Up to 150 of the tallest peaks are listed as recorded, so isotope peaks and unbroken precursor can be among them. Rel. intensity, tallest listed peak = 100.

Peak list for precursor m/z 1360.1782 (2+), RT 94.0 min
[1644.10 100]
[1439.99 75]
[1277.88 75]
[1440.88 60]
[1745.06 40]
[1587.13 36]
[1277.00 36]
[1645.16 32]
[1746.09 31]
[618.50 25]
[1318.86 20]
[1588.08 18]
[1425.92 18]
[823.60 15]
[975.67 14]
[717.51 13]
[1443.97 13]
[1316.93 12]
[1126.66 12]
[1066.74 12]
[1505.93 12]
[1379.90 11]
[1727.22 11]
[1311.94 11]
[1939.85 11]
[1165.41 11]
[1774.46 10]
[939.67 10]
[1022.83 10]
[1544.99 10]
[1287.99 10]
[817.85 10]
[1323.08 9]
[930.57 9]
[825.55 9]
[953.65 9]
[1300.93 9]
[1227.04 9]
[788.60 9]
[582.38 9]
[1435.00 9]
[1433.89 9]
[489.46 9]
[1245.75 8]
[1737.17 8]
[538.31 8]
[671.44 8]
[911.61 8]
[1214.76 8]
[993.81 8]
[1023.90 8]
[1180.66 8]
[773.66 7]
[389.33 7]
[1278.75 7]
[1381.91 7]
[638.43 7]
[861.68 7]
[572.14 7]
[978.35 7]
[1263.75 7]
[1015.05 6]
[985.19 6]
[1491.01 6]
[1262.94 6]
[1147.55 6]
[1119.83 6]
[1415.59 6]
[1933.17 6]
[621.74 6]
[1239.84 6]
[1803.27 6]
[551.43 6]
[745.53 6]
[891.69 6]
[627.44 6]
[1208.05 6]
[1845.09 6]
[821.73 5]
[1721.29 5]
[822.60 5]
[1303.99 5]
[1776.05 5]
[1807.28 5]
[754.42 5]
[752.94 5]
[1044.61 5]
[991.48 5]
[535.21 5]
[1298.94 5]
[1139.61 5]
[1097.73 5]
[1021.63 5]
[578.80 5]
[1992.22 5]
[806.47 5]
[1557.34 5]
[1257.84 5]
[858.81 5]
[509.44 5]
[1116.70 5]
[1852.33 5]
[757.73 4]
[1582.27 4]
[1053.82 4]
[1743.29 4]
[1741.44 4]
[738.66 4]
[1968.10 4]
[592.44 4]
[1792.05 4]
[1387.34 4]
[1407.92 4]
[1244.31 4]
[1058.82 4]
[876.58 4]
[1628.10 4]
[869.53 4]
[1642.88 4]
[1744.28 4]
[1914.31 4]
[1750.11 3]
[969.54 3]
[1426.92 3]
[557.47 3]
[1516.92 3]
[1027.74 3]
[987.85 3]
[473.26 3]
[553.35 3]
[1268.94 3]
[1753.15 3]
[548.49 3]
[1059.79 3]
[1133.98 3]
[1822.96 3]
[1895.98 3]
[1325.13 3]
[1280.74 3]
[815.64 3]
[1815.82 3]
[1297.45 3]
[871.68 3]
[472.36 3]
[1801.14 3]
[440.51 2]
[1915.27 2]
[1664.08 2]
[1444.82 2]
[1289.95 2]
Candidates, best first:
1. STLSVTC(pam)LVTGFYPDYIAVEWQR: more likely than not
Measured neutral mass: 2718.342 Da
Identified fragments:
389.33,b4
489.46,y3
618.50,y4
717.51,y5
745.53,b7-H2O
788.60,y6
858.81,b8-H2O
876.58,b8
975.67,b9
1058.82,b10-H2O
1059.79,b10-H2O isotope
1133.98,b11
1262.94,b12-H2O
1277.00,y10
1280.74,b12
1316.93,y22 2+
1425.92,b13-H2O
1426.92,b13-H2O isotope
1439.99,y11
1440.88,y11 isotope
1443.97,b13
1444.82,b13 isotope
1587.13,y12
1588.08,y12 isotope
1644.10,y13
1645.16,y13 isotope
1745.06,y14
1746.09,y14 isotope
1801.14,b16-H2O
1914.31,b17-H2O
1915.27,b17-H2O isotope

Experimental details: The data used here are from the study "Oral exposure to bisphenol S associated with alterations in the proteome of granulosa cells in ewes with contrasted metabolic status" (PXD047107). The sample is from Ovis aries. Sample details: strain: Ile-de-France; material: granulosa cells from preovulatory follicles; fraction: gel band 3. The digestion used trypsin. The mass spectrometer used for acquisition was LTQ Orbitrap Velos. Low-resolution MS/MS; allow 0.5 m/z on fragment masses.